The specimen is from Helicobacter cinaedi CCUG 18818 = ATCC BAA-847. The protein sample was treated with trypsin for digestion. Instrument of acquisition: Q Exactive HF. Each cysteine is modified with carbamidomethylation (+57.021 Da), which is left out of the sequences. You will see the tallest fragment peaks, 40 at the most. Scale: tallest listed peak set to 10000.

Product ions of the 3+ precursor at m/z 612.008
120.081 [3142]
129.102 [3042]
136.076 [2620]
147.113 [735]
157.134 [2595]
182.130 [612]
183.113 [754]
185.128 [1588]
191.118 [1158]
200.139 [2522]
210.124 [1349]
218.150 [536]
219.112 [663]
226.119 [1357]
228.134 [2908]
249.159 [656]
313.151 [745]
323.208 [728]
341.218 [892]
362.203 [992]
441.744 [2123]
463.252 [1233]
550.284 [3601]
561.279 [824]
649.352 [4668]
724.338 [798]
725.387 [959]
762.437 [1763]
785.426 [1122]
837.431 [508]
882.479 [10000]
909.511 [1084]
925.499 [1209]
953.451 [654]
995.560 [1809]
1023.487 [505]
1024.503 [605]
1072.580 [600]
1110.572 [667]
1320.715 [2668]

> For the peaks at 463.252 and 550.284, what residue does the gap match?
Measured gap 87.032 versus residue mass 87.032: a match to serine (S).

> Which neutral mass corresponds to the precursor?
1833.002 Da, the result of (m/z minus 1.00728) times 3.

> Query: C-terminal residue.
K (lysine).

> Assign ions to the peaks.
y7 = 649.352; y6 = 550.284; y1-18 = 129.102; y13 = 1320.715; Y immonium = 136.076; a2 = 157.134; y2-18 = 200.139; y8 = 762.437; b2 = 185.128; y5 = 463.252; y9 = 925.499; b9 = 909.511; y4 = 362.203; y1 = 147.113; y11 = 1110.572; b10 = 1072.580; y2 = 218.150

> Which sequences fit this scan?
#1 IASNKPLGQYIVSTGSAK 0.99
Further peaks fit a co-eluting peptide: QVIPGGVNSPVR [z=2] - b2 = 228.134; b3 = 341.218; y8 = 785.426; y9 = 882.479; y10 = 995.560